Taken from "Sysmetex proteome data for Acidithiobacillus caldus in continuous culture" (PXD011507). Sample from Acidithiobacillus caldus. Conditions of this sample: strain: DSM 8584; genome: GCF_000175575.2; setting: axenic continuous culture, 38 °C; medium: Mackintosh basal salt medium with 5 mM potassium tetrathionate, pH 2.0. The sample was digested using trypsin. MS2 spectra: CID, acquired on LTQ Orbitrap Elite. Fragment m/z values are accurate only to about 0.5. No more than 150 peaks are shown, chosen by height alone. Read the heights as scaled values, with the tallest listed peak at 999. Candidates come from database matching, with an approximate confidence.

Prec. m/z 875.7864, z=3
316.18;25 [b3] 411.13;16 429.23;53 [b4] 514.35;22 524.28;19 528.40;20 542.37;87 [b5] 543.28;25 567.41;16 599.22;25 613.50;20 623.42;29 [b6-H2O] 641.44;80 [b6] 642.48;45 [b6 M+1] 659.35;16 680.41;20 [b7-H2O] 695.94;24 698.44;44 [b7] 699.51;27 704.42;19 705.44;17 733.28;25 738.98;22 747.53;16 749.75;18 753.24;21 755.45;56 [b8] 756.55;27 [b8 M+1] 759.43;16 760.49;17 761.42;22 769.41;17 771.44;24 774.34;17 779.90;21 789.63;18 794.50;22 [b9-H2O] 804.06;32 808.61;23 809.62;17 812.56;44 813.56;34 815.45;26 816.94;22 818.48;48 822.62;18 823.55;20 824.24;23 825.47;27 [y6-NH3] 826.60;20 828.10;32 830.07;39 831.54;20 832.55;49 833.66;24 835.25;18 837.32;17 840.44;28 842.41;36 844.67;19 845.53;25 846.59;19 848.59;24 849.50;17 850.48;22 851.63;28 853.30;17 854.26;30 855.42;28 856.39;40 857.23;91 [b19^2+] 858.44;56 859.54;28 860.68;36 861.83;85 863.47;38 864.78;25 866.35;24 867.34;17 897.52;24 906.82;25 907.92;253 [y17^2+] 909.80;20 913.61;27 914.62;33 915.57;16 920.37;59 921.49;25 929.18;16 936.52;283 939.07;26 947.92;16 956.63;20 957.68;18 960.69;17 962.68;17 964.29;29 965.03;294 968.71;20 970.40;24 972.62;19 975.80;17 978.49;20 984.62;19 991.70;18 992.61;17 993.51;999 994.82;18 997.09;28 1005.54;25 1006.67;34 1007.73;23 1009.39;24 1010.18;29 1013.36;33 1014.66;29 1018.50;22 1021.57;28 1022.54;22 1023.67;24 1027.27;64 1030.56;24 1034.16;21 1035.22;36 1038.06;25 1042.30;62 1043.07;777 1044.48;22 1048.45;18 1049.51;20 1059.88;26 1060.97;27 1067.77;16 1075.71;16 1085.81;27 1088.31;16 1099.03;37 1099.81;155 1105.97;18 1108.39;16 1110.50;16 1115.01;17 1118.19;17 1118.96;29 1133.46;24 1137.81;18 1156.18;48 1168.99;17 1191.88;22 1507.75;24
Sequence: TDVLIVGGGPAGMMAGITAAQFWPHK (confidence 90%)
PTMs: none
Chemical formula: C119H185N31O32S2
Backbone bonds with an ion: 8 of 25
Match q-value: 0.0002
Neutral mass: 2624.337 Da